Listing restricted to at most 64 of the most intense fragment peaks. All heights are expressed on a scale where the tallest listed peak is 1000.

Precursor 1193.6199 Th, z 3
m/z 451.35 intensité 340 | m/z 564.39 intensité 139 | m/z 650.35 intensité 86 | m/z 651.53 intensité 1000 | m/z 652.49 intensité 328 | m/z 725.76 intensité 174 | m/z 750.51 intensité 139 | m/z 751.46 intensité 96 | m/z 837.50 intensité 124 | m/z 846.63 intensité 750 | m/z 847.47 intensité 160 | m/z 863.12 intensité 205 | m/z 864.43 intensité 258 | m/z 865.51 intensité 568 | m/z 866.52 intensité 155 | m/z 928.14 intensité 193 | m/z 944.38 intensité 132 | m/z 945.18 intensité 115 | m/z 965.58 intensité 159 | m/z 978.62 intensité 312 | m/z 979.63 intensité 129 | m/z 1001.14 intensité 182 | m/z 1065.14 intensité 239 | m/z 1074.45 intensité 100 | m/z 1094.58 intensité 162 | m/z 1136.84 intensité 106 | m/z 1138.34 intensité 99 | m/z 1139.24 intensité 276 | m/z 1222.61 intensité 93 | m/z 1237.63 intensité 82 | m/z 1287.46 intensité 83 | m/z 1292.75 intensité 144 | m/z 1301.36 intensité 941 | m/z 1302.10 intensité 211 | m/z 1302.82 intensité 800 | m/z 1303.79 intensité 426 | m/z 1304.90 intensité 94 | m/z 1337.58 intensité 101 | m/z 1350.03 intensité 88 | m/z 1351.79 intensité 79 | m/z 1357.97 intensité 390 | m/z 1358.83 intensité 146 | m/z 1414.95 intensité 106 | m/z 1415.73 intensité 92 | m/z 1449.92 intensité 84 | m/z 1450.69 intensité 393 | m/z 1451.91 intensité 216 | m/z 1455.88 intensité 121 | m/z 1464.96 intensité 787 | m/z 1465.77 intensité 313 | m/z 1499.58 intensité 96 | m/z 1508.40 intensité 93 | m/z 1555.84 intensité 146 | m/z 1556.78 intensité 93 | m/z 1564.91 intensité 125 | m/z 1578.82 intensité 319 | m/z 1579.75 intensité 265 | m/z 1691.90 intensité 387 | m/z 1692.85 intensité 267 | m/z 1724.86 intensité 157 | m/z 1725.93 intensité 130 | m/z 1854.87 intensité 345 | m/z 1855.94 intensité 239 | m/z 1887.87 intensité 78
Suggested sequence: [TMTpro]-ESETLTEQDLQLYC[Carbamidomethyl]DFPNIIDVSIK[TMTpro] (confidence 0.99)
Chemical formula: C146[13C]14H254N32[15N]4O53S; Mass error: +0.6 ppm; Share of listed intensity explained: 83%; Precursor neutral mass: 3577.838 Da
What each peak is:
451.35 → y1
564.39 → y2
650.35 → b3
651.53 → y3
652.49 → y3 isotope
750.51 → y4
837.50 → b12-H2O 2+
846.63 → b12 2+
863.12 → y12 2+
864.43 → b5
865.51 → y5
866.52 → y5 isotope
928.14 → b13 2+
944.38 → y13 2+
965.58 → b6
978.62 → y6
979.63 → y6 isotope
1001.14 → y14 2+
1065.14 → y15 2+
1094.58 → b7
1139.24 → b16 2+
1222.61 → b8
1301.36 → b19 2+
1302.82 → y9
1303.79 → y9 isotope
1337.58 → b9
1357.97 → b20 2+ or y20 2+
1414.95 → y21 2+
1449.92 → y10
1450.69 → b10
1455.88 → b22-H2O 2+
1464.96 → b22 2+
1508.40 → b23 2+
1555.84 → b24-H2O 2+
1564.91 → y11
1578.82 → b11
1579.75 → b11 isotope
1691.90 → b12
1692.85 → b12 isotope
1724.86 → y12
1725.93 → y12 isotope
1854.87 → b13
1855.94 → b13 isotope
1887.87 → y13

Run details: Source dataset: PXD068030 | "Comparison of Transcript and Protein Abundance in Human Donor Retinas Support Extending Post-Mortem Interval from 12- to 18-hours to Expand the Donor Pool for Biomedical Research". Sample origin: Homo sapiens. The sample: material: retina (macular punch inferior to fovea); mixed in multiplex: post-mortem interval 12 h and 18 h, 7 donors; fraction: high pH fraction 26% acetonitrile. The digesting enzyme was trypsin. The measurements used Orbitrap Eclipse as the mass spectrometer and CID for fragmentation. Fragment masses are of low resolution, good to about 0.5 m/z.